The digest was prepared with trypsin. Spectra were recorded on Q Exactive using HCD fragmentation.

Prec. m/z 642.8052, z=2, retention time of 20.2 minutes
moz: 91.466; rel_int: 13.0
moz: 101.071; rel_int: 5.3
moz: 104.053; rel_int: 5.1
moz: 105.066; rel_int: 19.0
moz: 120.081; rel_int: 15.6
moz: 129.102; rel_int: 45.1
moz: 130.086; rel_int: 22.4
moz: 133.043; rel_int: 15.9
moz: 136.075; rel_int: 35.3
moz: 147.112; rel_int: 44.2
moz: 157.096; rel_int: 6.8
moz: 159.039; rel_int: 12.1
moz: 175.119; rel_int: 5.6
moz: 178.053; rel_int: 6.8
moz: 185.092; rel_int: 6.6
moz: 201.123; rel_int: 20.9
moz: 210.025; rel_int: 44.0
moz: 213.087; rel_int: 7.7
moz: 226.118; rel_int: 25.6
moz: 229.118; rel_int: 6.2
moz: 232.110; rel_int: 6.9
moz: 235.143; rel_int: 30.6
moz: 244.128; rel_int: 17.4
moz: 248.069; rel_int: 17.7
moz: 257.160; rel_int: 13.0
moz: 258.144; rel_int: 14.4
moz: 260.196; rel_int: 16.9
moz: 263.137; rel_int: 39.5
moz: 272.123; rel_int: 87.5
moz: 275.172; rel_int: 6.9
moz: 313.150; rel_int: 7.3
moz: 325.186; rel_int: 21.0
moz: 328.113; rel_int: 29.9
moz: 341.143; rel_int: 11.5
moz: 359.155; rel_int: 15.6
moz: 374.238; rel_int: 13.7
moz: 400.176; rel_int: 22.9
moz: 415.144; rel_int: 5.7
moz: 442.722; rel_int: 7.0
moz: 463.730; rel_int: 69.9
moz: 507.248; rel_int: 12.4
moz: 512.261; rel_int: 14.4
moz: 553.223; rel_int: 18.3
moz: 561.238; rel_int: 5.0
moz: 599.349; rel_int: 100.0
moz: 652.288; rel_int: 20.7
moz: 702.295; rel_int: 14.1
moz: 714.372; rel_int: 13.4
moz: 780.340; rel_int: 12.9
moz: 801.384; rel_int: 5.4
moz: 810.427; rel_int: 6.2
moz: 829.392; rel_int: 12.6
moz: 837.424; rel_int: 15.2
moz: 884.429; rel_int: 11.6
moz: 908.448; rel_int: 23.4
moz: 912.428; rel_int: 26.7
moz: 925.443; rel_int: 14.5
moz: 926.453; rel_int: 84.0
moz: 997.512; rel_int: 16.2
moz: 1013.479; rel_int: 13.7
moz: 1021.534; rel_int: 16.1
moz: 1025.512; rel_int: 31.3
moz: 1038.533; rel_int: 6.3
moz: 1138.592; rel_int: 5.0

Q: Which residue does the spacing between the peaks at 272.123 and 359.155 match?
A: gap=87.032; residue=serine (S); residue mass=87.032

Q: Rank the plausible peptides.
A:
  (+43.01)-DLSPDDPQVQK: highly likely, 90%

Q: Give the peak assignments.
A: Imm-Q 101.071; y1-H2O 129.102; y1-NH3 130.086; y1 147.112; internal-SP-CO 157.096; b1 159.039; internal-SP 185.092; internal-LS 201.123; internal-PD 213.087; internal-PQ 226.118; a2 244.128; y2-H2O 257.160; y2-NH3 258.144; b2 272.123; y2 275.172; internal-PQV 325.186; internal-PDD 328.113; b3-H2O 341.143; b3 359.155; y3 374.238; internal-SPDD 415.144; y8^2 463.730; y9^2 507.248; b5-H2O 553.223; y5 599.349; internal-PDDPQV 652.288; y6 714.372; y8-H2O 908.448; y8 926.453; y9 1013.479

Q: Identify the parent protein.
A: Cystatin-M (CST6, Q15828), residues 40 to 50.